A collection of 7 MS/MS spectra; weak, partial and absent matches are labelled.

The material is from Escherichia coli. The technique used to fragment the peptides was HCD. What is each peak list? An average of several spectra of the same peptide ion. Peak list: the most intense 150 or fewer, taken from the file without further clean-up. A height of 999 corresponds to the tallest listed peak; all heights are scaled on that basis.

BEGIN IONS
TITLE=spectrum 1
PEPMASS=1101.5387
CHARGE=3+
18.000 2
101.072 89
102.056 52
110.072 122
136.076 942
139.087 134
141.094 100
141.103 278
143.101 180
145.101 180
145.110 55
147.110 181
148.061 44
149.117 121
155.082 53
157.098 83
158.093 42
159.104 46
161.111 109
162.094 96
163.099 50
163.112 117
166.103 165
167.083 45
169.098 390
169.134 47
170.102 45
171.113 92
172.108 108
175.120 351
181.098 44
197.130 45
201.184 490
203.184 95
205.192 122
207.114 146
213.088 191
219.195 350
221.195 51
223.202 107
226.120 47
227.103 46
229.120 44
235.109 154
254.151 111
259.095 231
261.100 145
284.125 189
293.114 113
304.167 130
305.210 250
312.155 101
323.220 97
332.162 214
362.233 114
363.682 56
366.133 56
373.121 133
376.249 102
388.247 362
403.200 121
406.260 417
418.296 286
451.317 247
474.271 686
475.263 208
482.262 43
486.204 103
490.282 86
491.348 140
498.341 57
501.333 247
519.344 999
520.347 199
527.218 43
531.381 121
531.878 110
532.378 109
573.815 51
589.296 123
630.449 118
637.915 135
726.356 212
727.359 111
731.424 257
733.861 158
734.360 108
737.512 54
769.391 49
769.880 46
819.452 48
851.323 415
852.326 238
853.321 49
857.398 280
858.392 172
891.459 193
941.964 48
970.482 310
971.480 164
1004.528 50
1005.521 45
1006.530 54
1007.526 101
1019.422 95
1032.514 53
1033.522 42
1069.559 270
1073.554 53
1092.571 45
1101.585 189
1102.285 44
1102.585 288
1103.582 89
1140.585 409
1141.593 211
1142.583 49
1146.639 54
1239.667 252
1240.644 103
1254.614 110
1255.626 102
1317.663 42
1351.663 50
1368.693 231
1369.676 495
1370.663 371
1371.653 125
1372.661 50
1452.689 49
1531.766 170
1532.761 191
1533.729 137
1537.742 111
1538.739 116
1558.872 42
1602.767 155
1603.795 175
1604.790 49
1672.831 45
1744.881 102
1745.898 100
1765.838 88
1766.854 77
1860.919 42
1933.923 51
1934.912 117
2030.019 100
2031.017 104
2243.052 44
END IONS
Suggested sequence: [+304.2054]-TIPN[+0.9840]C[+57.0215]ISYDPAYAYEVAVIMHDGLER [99%]
Fragment annotation:
175.120,y1 +R
304.167,y2 +E
474.271,y4 +GL
589.296,y5 +D
726.356,y6 +H
363.682,y6^2+
857.398,y7 +M
970.482,y8 +I
1069.559,y9 +V
1140.585,y10 +A
1239.667,y11 +V
1368.693,y12 +E
1531.766,y13 +Y
1602.767,y14 +A
1765.838,y15 +Y
1933.923,y17 +PA
406.260,b1 +[+304.2054]-T
519.344,b2 +I
731.424,b4 +PN[+0.9840]
891.459,b5 +C[+57.0215]
1004.528,b6 +I
1254.614,b8 +SY
1369.676,b9 +D
1537.742,b11 +PA
1934.912,b14 +YAY
158.093,y1-NH3
229.120,y4-NH3^2+
501.333,b2-H2O
1073.554,b7-H2O
1351.663,b9-H2O
491.348,a2
141.103,int. PA-CO
169.098,int. PA
171.113,int. VA
207.114,int. AY-CO
213.088,int. PN[+0.9840]
235.109,int. AY
284.125,int. DPA
293.114,int. YE
332.162,int. PAY
366.133,int. SYD
373.121,int. PN[+0.9840]C[+57.0215]
403.200,int. PAYA
486.204,int. IPN[+0.9840]C[+57.0215]
527.218,int. YAYE
102.056,imm. E
110.072,imm. H
136.076,imm. Y
305.210,cleaved tag
170.102,int. PA M+1
520.347,b2 M+1
727.359,y6 M+1
858.392,y7 M+1
971.480,y8 M+1
1005.521,b6 M+1
1006.530,b6 M+2
1141.593,y10 M+1
1142.583,y10 M+2
1255.626,b8 M+1
1370.663,b9 M+1
1371.653,b9 M+2
1372.661,b9 M+3
1532.761,y13 M+1
1538.739,b11 M+1
1603.795,y14 M+1
1604.790,y14 M+2
1766.854,y15 M+1

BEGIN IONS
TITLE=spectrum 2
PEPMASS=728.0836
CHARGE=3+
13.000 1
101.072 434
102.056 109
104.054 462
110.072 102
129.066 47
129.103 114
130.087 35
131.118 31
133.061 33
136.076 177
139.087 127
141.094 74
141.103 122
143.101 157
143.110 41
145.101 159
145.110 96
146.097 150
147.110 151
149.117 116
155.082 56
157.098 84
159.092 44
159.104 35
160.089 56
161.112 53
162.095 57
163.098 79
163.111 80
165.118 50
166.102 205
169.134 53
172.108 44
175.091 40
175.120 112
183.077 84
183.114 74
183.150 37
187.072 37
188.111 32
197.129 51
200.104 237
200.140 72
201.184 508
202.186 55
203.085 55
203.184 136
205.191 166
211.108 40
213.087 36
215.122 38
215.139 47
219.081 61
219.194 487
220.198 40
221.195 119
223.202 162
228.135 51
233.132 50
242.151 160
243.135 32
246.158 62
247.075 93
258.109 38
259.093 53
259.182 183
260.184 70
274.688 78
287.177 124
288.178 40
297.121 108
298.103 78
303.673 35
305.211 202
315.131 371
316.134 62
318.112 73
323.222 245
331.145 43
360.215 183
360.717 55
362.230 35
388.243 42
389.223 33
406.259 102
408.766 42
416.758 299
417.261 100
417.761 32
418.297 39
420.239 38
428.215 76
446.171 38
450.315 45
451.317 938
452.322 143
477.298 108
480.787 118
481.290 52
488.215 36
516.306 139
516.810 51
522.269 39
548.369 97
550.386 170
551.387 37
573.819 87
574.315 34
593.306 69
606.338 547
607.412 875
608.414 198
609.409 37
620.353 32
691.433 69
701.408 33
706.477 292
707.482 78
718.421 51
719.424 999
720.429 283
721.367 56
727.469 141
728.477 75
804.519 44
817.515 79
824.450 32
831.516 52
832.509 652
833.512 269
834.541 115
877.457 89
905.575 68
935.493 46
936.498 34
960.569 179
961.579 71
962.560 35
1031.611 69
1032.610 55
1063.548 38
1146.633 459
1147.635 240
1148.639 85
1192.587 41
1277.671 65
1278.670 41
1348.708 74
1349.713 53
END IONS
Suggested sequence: [+304.2054]-TAELIQADMAQVGVK[+304.2054] [99%]
Fragment annotation:
451.317,y1 +K[+304.2054]
550.386,y2 +V
607.412,y3 +G
706.477,y4 +V
834.541,y5 +Q
905.575,y6 +A
406.259,b1 +[+304.2054]-T
477.298,b2 +A
606.338,b3 +E
719.424,b4 +L
832.509,b5 +I
960.569,b6 +Q
1031.611,b7 +A
1146.633,b8 +D
1277.671,b9 +M
1348.708,b10 +A
817.515,y5-NH3
701.408,b4-H2O
691.433,a4
804.519,a5
129.103,int. VG-CO
157.098,int. VG
172.108,int. QA-CO
175.091,int. MA-CO
187.072,int. AD
200.104,int. QA
200.140,int. QV-CO
203.085,int. MA
215.139,int. EL-CO
219.081,int. DM-CO
228.135,int. QV
242.151,int. IQ
243.135,int. EL
247.075,int. DM
315.131,int. QAD
318.112,int. ADM
331.145,int. MAQ
428.215,int. IQAD
446.171,int. QADM
101.072,imm. Q
102.056,imm. E
104.054,imm. M
305.211,cleaved tag
316.134,int. QAD M+1
452.322,y1 M+1
551.387,y2 M+1
608.414,y3 M+1
609.409,y3 M+2
707.482,y4 M+1
720.429,b4 M+1
833.512,b5 M+1
961.579,b6 M+1
1032.610,b7 M+1
1147.635,b8 M+1
1148.639,b8 M+2
1278.670,b9 M+1
1349.713,b10 M+1

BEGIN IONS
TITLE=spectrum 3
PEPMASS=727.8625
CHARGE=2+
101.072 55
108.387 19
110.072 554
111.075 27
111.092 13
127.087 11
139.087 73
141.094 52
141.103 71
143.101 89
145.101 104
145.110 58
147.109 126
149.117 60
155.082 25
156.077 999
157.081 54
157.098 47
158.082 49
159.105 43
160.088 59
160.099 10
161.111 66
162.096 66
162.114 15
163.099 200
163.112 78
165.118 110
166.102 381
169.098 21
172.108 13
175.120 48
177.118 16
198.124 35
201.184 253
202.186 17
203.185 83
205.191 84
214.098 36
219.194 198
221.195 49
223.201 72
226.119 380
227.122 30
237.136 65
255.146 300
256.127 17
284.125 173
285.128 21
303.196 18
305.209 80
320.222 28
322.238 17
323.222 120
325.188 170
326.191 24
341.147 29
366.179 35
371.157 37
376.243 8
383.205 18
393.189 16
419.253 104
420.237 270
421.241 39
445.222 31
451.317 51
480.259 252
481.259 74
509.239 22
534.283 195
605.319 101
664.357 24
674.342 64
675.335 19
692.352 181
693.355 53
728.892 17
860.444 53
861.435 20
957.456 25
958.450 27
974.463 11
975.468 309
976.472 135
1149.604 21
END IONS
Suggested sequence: [+304.2054]-N[+0.9840]NASPADPQVH [55%] or [+304.2054]-NN[+0.9840]ASPADPQVH [45%]
Too few site-determining ions to place the modification firmly.
Fragment annotation for the first candidate:
156.077,y1 +H
255.146,y2 +V
383.205,y3 +Q
480.259,y4 +P
420.237,b1 +[+304.2054]-N[+0.9840]
534.283,b2 +N
605.319,b3 +A
692.352,b4 +S
860.444,b6 +PA
975.468,b7 +D
237.136,y2-H2O
366.179,y3-NH3
509.239,y10-H2O^2+
674.342,b4-H2O
675.335,b4-NH3
957.456,b7-H2O
958.450,b7-NH3
664.357,a4
141.103,int. PA-CO
169.098,int. PA
198.124,int. PQ-CO
226.119,int. PQ
256.127,int. ASP
284.125,int. PAD
325.188,int. PQV
341.147,int. DPQ
371.157,int. SPAD
101.072,imm. Q
110.072,imm. H
305.209,cleaved tag
111.075,imm. H M+1
157.081,y1 M+1
227.122,int. PQ M+1
285.128,int. PAD M+1
326.191,int. PQV M+1
421.241,b1 M+1
481.259,y4 M+1
693.355,b4 M+1
861.435,b6 M+1
976.472,b7 M+1

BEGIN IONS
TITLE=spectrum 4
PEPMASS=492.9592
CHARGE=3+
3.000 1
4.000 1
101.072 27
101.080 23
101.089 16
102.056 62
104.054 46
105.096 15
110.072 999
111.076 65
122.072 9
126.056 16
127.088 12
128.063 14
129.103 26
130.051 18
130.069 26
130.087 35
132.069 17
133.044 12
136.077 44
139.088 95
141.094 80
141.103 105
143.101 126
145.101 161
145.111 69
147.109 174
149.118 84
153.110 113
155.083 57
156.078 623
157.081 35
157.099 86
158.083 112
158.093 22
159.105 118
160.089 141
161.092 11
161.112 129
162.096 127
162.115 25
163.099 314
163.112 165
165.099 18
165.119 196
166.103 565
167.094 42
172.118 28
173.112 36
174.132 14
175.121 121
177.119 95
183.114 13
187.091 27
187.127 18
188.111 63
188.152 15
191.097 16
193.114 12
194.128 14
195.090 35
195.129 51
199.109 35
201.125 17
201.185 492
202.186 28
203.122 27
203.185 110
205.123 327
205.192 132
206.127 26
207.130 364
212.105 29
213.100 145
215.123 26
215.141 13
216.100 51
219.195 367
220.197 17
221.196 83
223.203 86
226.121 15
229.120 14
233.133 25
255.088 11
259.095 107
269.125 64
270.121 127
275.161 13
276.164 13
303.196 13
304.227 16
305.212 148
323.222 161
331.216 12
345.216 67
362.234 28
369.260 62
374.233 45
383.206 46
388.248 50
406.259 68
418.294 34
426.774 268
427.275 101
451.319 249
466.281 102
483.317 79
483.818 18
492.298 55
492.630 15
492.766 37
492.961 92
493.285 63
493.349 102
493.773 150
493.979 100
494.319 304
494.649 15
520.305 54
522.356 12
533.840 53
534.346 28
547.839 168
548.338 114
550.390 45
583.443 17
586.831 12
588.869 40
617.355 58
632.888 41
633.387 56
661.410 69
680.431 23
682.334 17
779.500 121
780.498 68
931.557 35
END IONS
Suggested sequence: [+304.2054]-K[+304.2054]DLELGGH [99%]
Fragment annotation:
156.078,y1 +H
213.100,y2 +G
270.121,y3 +G
383.206,y4 +L
369.260,b1^2+ +[+304.2054]-K[+304.2054]
426.774,b2^2+ +D
483.317,b3^2+ +L
547.839,b4^2+ +E
632.888,b6^2+ +LG
661.410,b7^2+ +G
195.090,y2-H2O
492.961,p^3+
102.056,imm. E
110.072,imm. H
305.212,cleaved tag
111.076,imm. H M+1
157.081,y1 M+1
427.275,b2^2+ M+1
483.818,b3^2+ M+1
548.338,b4^2+ M+1
633.387,b6^2+ M+1

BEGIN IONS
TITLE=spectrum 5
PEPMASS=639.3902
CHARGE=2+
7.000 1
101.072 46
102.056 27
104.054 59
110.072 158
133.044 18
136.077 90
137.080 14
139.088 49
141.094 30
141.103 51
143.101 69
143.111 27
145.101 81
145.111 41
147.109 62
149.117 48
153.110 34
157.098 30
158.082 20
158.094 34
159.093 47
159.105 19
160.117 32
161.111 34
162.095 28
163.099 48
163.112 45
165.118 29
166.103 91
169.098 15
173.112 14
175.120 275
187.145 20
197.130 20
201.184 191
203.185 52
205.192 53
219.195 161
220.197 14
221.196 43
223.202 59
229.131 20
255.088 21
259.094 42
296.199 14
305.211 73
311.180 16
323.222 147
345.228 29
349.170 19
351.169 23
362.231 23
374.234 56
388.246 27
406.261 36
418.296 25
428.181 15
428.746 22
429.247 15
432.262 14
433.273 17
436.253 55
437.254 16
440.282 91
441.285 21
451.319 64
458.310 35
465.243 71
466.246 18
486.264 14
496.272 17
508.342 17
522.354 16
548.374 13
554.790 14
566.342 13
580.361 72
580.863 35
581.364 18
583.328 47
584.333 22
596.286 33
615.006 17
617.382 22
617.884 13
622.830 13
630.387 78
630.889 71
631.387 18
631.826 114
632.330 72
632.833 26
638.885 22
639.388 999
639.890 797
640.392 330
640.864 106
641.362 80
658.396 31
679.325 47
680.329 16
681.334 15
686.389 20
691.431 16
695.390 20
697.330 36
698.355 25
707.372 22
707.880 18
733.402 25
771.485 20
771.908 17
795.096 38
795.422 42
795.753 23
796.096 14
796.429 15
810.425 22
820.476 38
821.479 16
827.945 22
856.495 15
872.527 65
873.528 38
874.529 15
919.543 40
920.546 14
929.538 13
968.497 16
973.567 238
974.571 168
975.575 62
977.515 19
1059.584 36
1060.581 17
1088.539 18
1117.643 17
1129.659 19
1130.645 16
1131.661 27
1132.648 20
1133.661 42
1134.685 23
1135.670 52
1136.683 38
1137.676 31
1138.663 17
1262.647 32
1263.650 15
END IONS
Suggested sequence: [+304.2054]-TTLAEVIAR [90%]
Fragment annotation:
175.120,y1 +R
458.310,y4 +VIA
658.396,y6 +AE
771.485,y7 +L
872.527,y8 +T
406.261,b1 +[+304.2054]-T
691.431,b4 +TLA
820.476,b5 +E
919.543,b6 +V
158.094,y1-NH3
229.131,y2-NH3
630.387,p-H2O^2+
639.388,p^2+
102.056,imm. E
305.211,cleaved tag
630.889,p-H2O^2+ M+1
631.387,p-H2O^2+ M+2
639.890,p^2+ M+1
640.392,p^2+ M+2
821.479,b5 M+1
873.528,y8 M+1
874.529,y8 M+2
920.546,b6 M+1

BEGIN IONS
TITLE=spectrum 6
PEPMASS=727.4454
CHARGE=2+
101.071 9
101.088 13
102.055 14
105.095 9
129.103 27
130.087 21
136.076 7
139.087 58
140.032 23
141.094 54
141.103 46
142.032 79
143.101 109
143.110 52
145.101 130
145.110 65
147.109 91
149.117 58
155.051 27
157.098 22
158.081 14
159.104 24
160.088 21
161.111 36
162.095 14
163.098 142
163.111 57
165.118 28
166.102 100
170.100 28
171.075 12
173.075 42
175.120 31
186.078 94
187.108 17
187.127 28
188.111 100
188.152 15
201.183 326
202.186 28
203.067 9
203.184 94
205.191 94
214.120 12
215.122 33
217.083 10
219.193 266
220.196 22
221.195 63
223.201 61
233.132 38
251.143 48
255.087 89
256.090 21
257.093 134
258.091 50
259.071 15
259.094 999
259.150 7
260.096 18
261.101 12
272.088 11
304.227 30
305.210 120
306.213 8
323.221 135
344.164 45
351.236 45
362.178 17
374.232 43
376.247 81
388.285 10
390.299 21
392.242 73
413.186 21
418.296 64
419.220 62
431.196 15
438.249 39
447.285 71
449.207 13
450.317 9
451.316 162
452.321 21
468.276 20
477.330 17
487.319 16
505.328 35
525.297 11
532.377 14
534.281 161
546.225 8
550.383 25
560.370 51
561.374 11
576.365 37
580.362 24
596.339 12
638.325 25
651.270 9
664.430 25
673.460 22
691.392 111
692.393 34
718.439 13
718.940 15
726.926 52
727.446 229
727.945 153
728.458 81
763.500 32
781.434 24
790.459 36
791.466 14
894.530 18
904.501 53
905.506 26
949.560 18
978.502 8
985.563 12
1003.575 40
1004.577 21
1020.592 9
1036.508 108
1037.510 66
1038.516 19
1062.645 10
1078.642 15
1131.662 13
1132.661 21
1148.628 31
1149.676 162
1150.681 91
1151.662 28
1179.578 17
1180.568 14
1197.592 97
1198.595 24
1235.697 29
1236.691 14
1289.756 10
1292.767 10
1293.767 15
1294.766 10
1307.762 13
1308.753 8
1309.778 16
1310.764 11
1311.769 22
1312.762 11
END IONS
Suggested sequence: [+304.2054]-SLADVNVK[+304.2054] [90%]
Fragment annotation:
451.316,y1 +K[+304.2054]
550.383,y2 +V
664.430,y3 +N
763.500,y4 +V
949.560,y6 +AD
1062.645,y7 +L
392.242,b1 +[+304.2054]-S
505.328,b2 +L
576.365,b3 +A
691.392,b4 +D
790.459,b5 +V
904.501,b6 +N
1003.575,b7 +V
532.377,y2-H2O
487.319,b2-H2O
985.563,b7-H2O
477.330,a2
718.439,p-H2O^2+
727.446,p^2+
305.210,cleaved tag
306.213,cleaved tag M+1
452.321,y1 M+1
692.393,b4 M+1
718.940,p-H2O^2+ M+1
727.945,p^2+ M+1
728.458,p^2+ M+2
791.466,b5 M+1
905.506,b6 M+1
1004.577,b7 M+1

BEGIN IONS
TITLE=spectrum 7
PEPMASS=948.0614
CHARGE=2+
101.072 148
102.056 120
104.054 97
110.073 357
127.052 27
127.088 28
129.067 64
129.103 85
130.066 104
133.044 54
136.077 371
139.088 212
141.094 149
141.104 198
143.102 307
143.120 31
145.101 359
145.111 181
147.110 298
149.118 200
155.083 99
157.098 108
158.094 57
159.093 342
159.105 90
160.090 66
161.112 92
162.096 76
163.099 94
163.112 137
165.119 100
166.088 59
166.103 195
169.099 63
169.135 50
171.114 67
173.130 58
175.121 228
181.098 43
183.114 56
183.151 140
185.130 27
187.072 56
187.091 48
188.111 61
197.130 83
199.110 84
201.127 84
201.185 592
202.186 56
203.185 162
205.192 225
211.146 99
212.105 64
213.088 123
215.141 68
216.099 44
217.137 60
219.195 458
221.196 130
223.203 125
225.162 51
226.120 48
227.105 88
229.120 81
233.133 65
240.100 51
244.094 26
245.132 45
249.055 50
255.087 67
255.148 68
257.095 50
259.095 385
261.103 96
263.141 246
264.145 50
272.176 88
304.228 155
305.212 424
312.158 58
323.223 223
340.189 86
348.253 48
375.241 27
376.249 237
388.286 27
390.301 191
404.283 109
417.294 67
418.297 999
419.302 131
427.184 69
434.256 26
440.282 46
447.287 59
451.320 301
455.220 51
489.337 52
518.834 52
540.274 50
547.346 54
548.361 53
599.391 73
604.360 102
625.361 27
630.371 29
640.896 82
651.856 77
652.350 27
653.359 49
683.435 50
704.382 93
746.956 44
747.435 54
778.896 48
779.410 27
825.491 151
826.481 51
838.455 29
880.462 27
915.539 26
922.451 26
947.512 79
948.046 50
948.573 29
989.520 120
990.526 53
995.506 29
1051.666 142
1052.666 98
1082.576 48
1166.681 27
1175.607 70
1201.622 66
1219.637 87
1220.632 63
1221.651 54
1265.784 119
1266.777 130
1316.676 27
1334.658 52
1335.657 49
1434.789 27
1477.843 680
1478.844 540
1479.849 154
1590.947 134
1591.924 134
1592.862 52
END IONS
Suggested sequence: [+304.2054]-LPDVDLLPELITPR [99%]
Fragment annotation:
175.121,y1 +R
272.176,y2 +P
599.391,y5 +LIT
825.491,y7 +PE
1051.666,y9 +LL
1166.681,y10 +D
1265.784,y11 +V
1477.843,y13 +PD
418.297,b1 +[+304.2054]-L
630.371,b3 +PD
158.094,y1-NH3
255.148,y2-NH3
826.481,b5-H2O
390.301,a1
102.056,imm. E
305.212,cleaved tag
419.302,b1 M+1
1052.666,y9 M+1
1266.777,y11 M+1
1478.844,y13 M+1
1479.849,y13 M+2